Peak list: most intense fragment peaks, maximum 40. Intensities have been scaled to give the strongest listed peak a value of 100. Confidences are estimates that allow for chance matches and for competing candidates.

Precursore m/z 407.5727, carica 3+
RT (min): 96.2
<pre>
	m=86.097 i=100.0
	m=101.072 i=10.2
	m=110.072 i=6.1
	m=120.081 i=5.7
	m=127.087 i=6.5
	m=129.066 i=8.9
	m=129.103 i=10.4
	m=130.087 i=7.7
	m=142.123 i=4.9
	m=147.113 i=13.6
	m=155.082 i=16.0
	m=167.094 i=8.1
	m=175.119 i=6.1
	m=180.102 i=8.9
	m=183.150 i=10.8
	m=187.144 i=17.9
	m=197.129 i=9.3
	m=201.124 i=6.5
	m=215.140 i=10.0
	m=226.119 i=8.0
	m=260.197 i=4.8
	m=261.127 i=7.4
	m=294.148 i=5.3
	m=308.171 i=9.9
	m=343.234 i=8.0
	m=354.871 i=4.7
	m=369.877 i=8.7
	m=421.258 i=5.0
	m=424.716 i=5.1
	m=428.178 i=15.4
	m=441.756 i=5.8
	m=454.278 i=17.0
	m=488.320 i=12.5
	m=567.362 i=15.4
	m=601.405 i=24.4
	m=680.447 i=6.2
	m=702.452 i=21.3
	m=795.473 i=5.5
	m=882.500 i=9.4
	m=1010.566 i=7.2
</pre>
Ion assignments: {"147.11": "y1", "260.20": "y2", "454.28": "y3", "567.36": "y4", "680.45": "y5", "795.47": "y6", "882.50": "y7", "441.76": "y7 2+", "1010.57": "y9", "369.88": "y10 3+", "129.10": "y1-H2O", "130.09": "y1-NH3", "183.15": "a2", "101.07": "int. GA-CO", "127.09": "int. PG-CO", "129.07": "int. GA", "155.08": "int. PG", "226.12": "int. PGA", "308.17": "int. IH(cam)", "421.26": "int. IIH(cam)", "428.18": "int. PGASD", "86.10": "Imm-L/I", "110.07": "Imm-H"}
Top hit: LPGASDIIH(cam)IK 90%
Mods: carbamidomethylation on H9; Chemical formula: C55H93N15O16; Theoretical neutral mass: 1219.6925 Da; Precursor mass error: +3.1 ppm; Explained intensity: 65%; Bond coverage: 9 of 10; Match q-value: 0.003; Source protein: Small ribosomal subunit protein eS4 (rps-4, Q9N3X2); Protein positions: 200-210; Taxon: Caenorhabditis elegans; Measured neutral mass: 1219.696 Da; Residues whose order the peaks leave open: G3-A4

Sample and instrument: Species listed for the study: Caenorhabditis elegans and Homo sapiens. Proteolysis: trypsin. Spectra were recorded on Q Exactive HF using HCD fragmentation.